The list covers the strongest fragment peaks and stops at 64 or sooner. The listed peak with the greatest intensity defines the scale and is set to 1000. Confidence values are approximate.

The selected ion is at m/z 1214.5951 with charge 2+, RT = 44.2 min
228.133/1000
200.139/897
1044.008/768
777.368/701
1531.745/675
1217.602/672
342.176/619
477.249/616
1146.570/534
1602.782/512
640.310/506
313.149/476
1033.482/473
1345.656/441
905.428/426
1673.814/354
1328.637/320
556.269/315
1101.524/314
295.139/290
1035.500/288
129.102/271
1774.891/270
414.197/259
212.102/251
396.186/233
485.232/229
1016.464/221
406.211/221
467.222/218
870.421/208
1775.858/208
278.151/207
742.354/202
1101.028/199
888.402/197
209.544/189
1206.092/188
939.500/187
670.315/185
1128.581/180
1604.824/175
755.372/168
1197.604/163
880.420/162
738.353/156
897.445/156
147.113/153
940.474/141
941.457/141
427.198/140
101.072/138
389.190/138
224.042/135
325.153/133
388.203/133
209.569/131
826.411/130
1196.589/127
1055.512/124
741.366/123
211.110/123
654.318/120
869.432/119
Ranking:
#1 NINPSQTAAWQALQQHYAQMK	high
Mods: none; Chemical formula: C106H162N32O32S; Calculated monoisotopic mass: 2427.1754 Da; Mass error: +0.1 ppm; Neutral mass: 2427.176 Da
Annotated peaks:
101.07 → imm Q
129.10 → y1-H2O
147.11 → y1
200.14 → a2
211.11 → b2-NH3
212.10 → int(NP)
228.13 → b2
278.15 → y2
295.14 → int(PSQ-H2O)
313.15 → int(PSQ)
325.15 → b3-NH3
342.18 → b3
388.20 → y3-H2O
406.21 → y3
414.20 → int(PSQT)
477.25 → y4
485.23 → int(PSQTA)
556.27 → int(PSQTAA)
640.31 → y5
654.32 → b6
755.37 → b7
777.37 → y6
826.41 → b8
880.42 → b9-NH3
888.40 → y7-NH3
897.45 → b9
905.43 → y7
1016.46 → y8-NH3
1033.48 → y8
1035.50 → y18-NH3++
1044.01 → y18++
1101.03 → y19++
1101.52 → y19++ 13C
1146.57 → y9
1206.09 → parent-NH3++
1217.60 → y10
1328.64 → y11-NH3
1345.66 → y11
1531.75 → y12
1602.78 → y13
1673.81 → y14

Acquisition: The proteins had been digested by trypsin. The experiment used Q Exactive HF as its mass spectrometer.